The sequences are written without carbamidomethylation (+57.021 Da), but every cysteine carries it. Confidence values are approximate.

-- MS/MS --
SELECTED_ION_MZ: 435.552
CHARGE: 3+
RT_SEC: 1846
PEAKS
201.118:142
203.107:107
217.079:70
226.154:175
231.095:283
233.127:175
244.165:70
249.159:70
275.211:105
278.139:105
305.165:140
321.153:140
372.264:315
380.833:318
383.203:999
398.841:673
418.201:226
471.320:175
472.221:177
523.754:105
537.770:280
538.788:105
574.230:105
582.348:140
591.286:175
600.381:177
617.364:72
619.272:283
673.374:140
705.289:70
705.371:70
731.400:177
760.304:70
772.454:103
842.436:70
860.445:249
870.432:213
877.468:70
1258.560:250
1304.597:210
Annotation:
  275.211 y2 +KK
  372.264 y3 +P
  471.320 y4 +V
  600.381 y5 +E
  731.400 y6 +M
  860.445 y7 +E
  537.770 y9^2 +DV
  231.095 b2 +TE
  574.230 b5 +DVE
  705.289 b6 +M
  582.348 y5-H2O
  842.436 y7-H2O
Likeliest peptide: TEDVEMEVPKK, 0.99
Mods: none | Chemical formula: C55H93N13O21S | Calculated mass: 1303.6330 Da | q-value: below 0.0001 | Order taken from the database: T1-E2, D3-V4

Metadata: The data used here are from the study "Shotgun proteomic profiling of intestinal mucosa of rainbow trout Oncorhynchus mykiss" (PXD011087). The sample comes from Oncorhynchus mykiss. Recorded for this sample: material: posterior intestinal mucosa; treatment: mock exposure (sterile tryptic soya broth); time: 3 days post exposure; extract: FASP tryptic digest. The digest was prepared with trypsin. Tandem mass spectra were obtained on TripleTOF 5600.